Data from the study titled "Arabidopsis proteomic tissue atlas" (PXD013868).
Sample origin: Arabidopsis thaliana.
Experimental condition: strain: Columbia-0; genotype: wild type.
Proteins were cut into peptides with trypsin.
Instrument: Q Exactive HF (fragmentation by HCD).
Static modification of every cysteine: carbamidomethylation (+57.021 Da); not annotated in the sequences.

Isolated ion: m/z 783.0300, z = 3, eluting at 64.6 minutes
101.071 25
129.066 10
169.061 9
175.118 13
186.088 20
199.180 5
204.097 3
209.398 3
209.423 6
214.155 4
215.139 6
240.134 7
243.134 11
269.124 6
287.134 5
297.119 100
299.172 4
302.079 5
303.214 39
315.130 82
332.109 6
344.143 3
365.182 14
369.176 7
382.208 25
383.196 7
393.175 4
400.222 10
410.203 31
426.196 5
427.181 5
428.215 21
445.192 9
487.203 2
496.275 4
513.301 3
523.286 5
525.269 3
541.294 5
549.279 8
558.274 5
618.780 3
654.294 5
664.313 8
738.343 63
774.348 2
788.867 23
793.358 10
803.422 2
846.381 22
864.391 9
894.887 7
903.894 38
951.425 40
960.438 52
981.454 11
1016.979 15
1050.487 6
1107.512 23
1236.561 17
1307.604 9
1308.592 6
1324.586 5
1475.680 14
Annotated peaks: 175.118 -> y1 | 303.214 -> y2 | 549.279 -> y4 | 664.313 -> y5 | 793.358 -> y6 | 864.391 -> y7 | 951.425 -> y8 | 1050.487 -> y9 | 1107.512 -> y10 | 1236.561 -> y11 | 618.780 -> y11++ | 1307.604 -> y12 | 654.294 -> y12++ | 1475.680 -> y14 | 738.343 -> y14++ | 788.867 -> y15++ | 846.381 -> y16++ | 903.894 -> y17++ | 960.438 -> y18++ | 1016.979 -> y19++ | 315.130 -> b3 | 428.215 -> b4 | 541.294 -> b5 | 894.887 -> y17-H2O++ | 169.061 -> b2-H2O | 297.119 -> b3-H2O | 410.203 -> b4-H2O | 523.286 -> b5-H2O | 287.134 -> a3 | 400.222 -> a4 | 513.301 -> a5 | 186.088 -> int. GQ | 240.134 -> int. PAA | 299.172 -> int. GQI | 332.109 -> int. DDT | 344.143 -> int. LDD | 369.176 -> int. PAAE | 426.196 -> int. PAAEG | 445.192 -> int. LDDT | 525.269 -> int. PAAEGV | 101.071 -> immonium Q
Best match: EGQILDDTPAAEGVSAEDMDKR
Chance of being right: 0.99
Modifications: none
Molecular formula: C95H155N27O40S
Calculated monoisotopic mass: 2346.0645 Da
Explained intensity: 84%
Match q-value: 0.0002
Precursor neutral mass: 2346.068 Da
Residues whose order the peaks leave open: E1-Q3, P9-A10, M19-D20
Probable co-eluting peptide: IEEDVTSEVEMASK [z=2] - 243.134 -> b2 | 487.203 -> b4 | 774.348 -> b7 | 981.454 -> y9 | 1324.586 -> y12